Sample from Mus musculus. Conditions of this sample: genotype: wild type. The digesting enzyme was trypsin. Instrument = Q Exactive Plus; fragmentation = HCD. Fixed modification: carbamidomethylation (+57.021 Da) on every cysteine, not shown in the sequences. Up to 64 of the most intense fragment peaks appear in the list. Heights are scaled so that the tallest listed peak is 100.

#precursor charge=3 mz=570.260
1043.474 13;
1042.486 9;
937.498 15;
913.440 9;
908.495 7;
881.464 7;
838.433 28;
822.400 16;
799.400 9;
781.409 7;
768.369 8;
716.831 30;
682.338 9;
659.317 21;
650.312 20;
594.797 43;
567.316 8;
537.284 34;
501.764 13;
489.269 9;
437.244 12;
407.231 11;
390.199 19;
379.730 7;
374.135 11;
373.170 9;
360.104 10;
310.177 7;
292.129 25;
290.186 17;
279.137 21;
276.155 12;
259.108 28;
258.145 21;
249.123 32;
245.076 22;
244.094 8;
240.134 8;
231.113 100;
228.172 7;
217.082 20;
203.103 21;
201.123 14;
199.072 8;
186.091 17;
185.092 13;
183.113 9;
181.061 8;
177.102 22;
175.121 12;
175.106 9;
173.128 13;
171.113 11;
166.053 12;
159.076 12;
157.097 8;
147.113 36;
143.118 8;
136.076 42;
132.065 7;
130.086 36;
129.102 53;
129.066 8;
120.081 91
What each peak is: imm. F 120.08, y1-H2O 129.10, y10++ 594.80, y1-NH3 130.09, y1 147.11, y9++ 537.28, a2 249.12, y12++ 716.83, b2-H2O 259.11, int. DE 245.08, y2-H2O 258.15, y11++ 659.32, int. DE-CO 217.08, y11-H2O++ 650.31, y3 390.20, y8++ 501.76, y7++ 437.24, y2 276.16, b3-H2O 374.14, int. DED 360.10, y3-NH3 373.17, y4 489.27, int. NE 244.09, y6++ 379.73
Candidate: EFDEDAEDRLVNEK, near certain
PTMs: none; Elemental formula: C71H109N19O30; Theoretical neutral mass: 1707.7588 Da; Intensity explained: 50%; Bonds covered: 11 of 13; Protein: Septin-9 (Septin9, Q80UG5); Location: 475-488; Organism: Mus musculus; Measured neutral mass: 1707.758 Da; Order taken from the database: E1-F2, R9-L10